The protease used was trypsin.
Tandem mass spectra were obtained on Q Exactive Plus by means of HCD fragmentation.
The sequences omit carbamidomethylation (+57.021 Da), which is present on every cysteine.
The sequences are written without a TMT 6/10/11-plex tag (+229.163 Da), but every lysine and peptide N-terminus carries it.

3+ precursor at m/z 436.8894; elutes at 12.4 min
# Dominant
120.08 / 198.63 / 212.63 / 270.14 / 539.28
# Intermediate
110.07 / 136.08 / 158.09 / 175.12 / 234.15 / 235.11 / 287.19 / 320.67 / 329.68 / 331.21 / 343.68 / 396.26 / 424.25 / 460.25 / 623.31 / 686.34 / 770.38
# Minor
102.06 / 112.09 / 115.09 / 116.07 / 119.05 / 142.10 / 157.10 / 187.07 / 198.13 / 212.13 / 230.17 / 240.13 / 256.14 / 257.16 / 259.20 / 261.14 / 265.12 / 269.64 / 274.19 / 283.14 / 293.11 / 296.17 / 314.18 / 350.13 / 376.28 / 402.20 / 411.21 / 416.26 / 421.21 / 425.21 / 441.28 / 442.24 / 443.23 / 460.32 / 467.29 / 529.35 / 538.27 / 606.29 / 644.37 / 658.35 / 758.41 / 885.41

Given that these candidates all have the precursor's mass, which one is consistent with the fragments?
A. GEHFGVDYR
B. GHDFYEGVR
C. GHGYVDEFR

B - GHDFYEGVR. Number of matched b and y ions: 2 for A, 15 for B and 5 for C.

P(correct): 99%
Peak annotations: E immonium = 102.06; H immonium = 110.07; R-NH3 immonium = 112.09; F immonium = 120.08; Y immonium = 136.08; internal GV = 157.10; y1-NH3 = 158.09; y1 = 175.12; internal EG = 187.07; b2++ = 212.63; tag ion = 230.17; y2-NH3 = 257.16; a1 = 259.20; b3-H2O++ = 261.14; internal YE-CO = 265.12; b3++ = 270.14; y2 = 274.19; b1 = 287.19; internal YE = 293.11; y3-NH3 = 314.18; y3 = 331.21; b4++ = 343.68; internal YEG = 350.13; a2 = 396.26; b2 = 424.25; b5++ = 425.21; y4-H2O = 442.24; y4-NH3 = 443.23; y4 = 460.25; b3 = 539.28; y5-NH3 = 606.29; y5 = 623.31; a4 = 658.35; b4 = 686.34; y6 = 770.38; y7 = 885.41